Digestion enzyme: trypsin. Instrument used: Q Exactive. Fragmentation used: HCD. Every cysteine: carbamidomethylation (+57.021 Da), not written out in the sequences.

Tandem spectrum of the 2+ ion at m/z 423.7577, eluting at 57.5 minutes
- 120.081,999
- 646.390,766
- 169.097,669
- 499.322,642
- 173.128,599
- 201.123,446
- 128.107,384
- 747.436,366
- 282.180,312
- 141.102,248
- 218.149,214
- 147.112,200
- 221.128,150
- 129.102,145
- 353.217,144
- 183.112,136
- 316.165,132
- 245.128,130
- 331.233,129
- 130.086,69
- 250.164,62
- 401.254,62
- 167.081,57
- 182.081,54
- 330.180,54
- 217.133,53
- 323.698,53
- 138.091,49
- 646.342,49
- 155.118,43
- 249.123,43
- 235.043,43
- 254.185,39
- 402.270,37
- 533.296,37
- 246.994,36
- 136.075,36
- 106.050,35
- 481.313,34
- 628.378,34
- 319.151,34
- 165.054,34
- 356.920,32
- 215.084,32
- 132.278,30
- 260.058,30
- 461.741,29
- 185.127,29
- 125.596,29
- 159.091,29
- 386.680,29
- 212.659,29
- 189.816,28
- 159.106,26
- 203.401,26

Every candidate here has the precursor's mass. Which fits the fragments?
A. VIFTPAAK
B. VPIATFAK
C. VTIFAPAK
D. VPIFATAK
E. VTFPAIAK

The answer is VTFPAIAK, option E. Series b and y, matched ions: 3 for A, 3 for B, 6 for C, 3 for D and 10 for E.

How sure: 99%
Annotated peaks: y1 = 147.11 | y2 = 218.15 | y3 = 331.23 | y4 = 402.27 | y5 = 499.32 | y5²⁺ = 250.16 | y6 = 646.39 | y6²⁺ = 323.70 | y7 = 747.44 | b2 = 201.12 | y1-H2O = 129.10 | y1-NH3 = 130.09 | b2-H2O = 183.11 | b3-H2O = 330.18 | a2 = 173.13 | PA-CO internal = 141.10 | PA internal = 169.10 | AI internal = 185.13 | FP-CO internal = 217.13 | TF-CO internal = 221.13 | FP internal = 245.13 | TF internal = 249.12 | PAI internal = 282.18 | FPA internal = 316.17 | PAIA internal = 353.22 | imm(F) = 120.08